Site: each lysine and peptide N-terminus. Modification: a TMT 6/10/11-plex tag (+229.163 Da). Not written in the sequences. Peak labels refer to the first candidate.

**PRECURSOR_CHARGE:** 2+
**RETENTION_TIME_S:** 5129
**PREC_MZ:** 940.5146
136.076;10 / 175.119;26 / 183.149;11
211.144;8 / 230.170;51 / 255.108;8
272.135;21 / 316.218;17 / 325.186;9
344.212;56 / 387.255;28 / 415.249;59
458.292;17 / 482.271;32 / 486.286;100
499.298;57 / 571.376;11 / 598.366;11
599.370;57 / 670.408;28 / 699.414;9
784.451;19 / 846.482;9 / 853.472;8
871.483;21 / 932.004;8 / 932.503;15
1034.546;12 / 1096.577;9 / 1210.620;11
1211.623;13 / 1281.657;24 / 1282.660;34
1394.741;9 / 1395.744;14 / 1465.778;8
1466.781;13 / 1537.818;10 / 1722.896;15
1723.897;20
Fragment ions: y1 +R 175.119; y4 +PIN 499.298; y5 +V 598.366; y6 +T 699.414; y7 +F 846.482; y9 +SY 1096.577; y10 +N 1210.620; y11 +A 1281.657; y12 +I 1394.741; y13 +A 1465.778; b1 +N 344.212; b2 +A 415.249; b3 +A 486.286; b4 +I 599.370; b5 +A 670.408; b6 +N 784.451; b7 +S 871.483; b8 +Y 1034.546; b10 +FT 1282.660; y2-NH3 272.135; y4-NH3 482.271; b7-H2O 853.472; a1 316.218; a2 387.255; a3 458.292; a4 571.376; parent-NH3++ 932.004; int. PI-CO 183.149; int. PI 211.144; int. PIN 325.186; immonium Y 136.076; cleaved tag 230.170; parent-NH3++ isotope 932.503; y10 isotope 1211.623; y12 isotope 1395.744; y13 isotope 1466.781
Matches: {"NAAIANSYFTVPINR": "very high"}
Calculated monoisotopic mass: 1879.0155 Da
Share of listed intensity explained: 94%
Backbone bonds with an ion: 12 of 14
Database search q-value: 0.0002
From protein: Beta-ureidopropionase (pyd3, Q6NP10)
Location: 297-311
Protein's organism: Drosophila melanogaster
Neutral mass: 1879.015 Da

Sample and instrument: Sample origin: Drosophila melanogaster. Experimental condition: run type: fraction series; strain: w1118; material: thorax (skeletal muscle), male; mixed conditions: age 1 week and 8 weeks; fraction: 2. Proteins were cut into peptides with trypsin. Instrument = Orbitrap Fusion; fragmentation = HCD.